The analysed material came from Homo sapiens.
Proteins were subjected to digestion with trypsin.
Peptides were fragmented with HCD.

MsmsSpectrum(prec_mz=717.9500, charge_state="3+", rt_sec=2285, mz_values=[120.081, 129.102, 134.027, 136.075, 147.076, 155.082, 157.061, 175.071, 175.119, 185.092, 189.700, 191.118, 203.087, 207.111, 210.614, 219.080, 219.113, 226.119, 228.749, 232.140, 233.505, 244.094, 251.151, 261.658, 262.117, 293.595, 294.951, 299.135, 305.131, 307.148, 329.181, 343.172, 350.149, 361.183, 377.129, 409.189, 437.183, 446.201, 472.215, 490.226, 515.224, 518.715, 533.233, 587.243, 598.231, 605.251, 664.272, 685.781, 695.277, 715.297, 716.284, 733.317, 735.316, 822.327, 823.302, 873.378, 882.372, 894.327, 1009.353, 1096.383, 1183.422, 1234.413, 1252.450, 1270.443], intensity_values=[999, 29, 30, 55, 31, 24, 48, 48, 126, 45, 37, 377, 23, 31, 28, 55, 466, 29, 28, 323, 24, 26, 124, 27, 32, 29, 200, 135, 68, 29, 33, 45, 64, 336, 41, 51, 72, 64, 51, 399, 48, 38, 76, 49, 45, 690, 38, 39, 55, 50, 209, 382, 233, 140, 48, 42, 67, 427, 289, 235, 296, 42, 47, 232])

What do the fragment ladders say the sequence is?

The precursor has m/z 717.9500 and charge 3+, which gives a neutral mass of 2150.828 Da.

Series: y; read from: C-terminus; start: water plus a proton (19.018):
y1 175.119: +156.101 = R
y2 232.140: +57.021 = G
y3 361.183: +129.043 = E
y4 490.226: +129.043 = E
y5 605.251: +115.025 = D
y7 894.327: +289.076 = a gap consistent with C(+57.02) + E
y8 1009.353: +115.026 = D
y9 1096.383: +87.030 = S
y10 1183.422: +87.039 = S
y11 1270.443: +87.021 = S
Delta (MH+ - last y): 881.39 = unidentified residues

b series, read from the N-terminus, beginning at a proton (1.007):
b2 219.113: +218.106 = a gap consistent with A + F
b3 350.149: +131.036 = M
b4 437.183: +87.034 = S
b? 735.316: +298.133 = unidentified residues
b? 882.372: +147.056 = F

That gives <218.106>MS<298.133>FSSSD<289.076>DEEGR; these steps do not settle the rest.

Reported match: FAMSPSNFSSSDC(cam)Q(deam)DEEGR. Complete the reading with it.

Gap 218.106 -> FA (218.106)
Gap 298.133 -> PSN (298.128)
Gap 289.076 -> C(cam)Q(deam) (289.073)
The peptide's calculated mass is 2150.816 Da.

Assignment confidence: 0.99
Ions assigned: 120.081 is imm. F; 147.076 is int(SS-28); 157.061 is int(SS-18); 175.071 is int(SS); 175.119 is y1; 185.092 is int(SP); 191.118 is a2; 203.087 is int(AM); 219.080 is int(MS); 219.113 is b2; 232.140 is y2; 262.117 is int(NF); 299.135 is int(PSN); 343.172 is y3-18; 350.149 is b3; 361.183 is y3; 377.129 is int(SSSD); 409.189 is a4; 437.183 is b4; 446.201 is int(PSNF); 472.215 is y4-18; 490.226 is y4; 533.233 is int(PSNFS); 587.243 is y5-18; 605.251 is y5; 716.284 is y6-18; 735.316 is b7; 882.372 is b8; 894.327 is y7; 1009.353 is y8; 1096.383 is y9; 1183.422 is y10; 1252.450 is y11-18; 1270.443 is y11